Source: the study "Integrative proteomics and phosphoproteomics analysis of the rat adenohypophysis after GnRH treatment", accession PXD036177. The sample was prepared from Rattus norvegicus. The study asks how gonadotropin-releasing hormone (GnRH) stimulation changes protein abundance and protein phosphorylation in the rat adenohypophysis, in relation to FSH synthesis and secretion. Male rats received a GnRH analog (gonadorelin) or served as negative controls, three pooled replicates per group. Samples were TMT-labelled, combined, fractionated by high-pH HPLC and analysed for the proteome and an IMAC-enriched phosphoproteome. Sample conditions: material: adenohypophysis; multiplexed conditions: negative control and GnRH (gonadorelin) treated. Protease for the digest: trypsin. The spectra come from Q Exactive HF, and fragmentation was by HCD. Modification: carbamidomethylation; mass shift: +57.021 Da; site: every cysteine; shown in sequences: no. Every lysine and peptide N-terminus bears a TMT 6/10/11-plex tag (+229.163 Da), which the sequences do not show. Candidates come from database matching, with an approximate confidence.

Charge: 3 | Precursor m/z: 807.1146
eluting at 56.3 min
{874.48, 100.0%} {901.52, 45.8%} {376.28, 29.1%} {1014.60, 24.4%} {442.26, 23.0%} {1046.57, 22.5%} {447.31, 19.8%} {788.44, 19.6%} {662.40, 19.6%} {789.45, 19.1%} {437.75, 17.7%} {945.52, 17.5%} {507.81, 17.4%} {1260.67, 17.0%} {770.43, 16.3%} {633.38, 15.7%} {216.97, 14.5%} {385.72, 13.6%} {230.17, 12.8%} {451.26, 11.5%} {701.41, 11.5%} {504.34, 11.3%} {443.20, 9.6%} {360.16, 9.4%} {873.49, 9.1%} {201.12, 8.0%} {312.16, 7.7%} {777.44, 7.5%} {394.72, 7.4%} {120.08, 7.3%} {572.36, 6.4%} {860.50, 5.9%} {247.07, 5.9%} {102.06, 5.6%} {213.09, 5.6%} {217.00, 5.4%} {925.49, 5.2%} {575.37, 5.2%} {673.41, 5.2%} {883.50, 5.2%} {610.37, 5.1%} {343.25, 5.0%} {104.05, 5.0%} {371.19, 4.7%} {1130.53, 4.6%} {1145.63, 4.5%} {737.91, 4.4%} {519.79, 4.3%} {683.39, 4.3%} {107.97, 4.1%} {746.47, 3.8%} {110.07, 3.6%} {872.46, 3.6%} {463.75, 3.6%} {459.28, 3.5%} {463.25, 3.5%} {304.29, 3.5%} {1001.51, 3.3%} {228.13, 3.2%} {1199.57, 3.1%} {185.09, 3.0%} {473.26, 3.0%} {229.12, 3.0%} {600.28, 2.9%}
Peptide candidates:
* GTALESLIMDITAPDSQAK | 99%
Elemental formula: C99[13C]8H181N23[15N]2O35S | Calculated mass: 2418.3082 Da | Intensity explained: 64% | Backbone bonds with an ion: 15 of 18 | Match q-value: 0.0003 | Protein match: Microtubule-actin cross-linking factor 1 (Macf1, D3ZHV2) | Residues: 2323-2341 | Organism: Rattus norvegicus | Neutral mass: 2418.322 Da | Order not shown by the fragments: G1-A3, M9-D10
What each peak is: 376.28: y1; 447.31: y2; 575.37: y3; 662.40: y4; 777.44: y5; 874.48: y6; 437.75: y6++; 945.52: y7; 1046.57: y8; 459.28: b3; 572.36: b4; 701.41: b5; 788.44: b6; 901.52: b7; 1014.60: b8; 1260.67: b10; 683.39: b5-H2O; 770.43: b6-H2O; 883.50: b7-H2O; 673.41: a5; 185.09: int. PD-CO; 201.12: int. SL; 213.09: int. PD; 229.12: int. DI; 247.07: int. MD; 360.16: int. IMD; 102.06: immonium E; 104.05: immonium M; 230.17: intact tag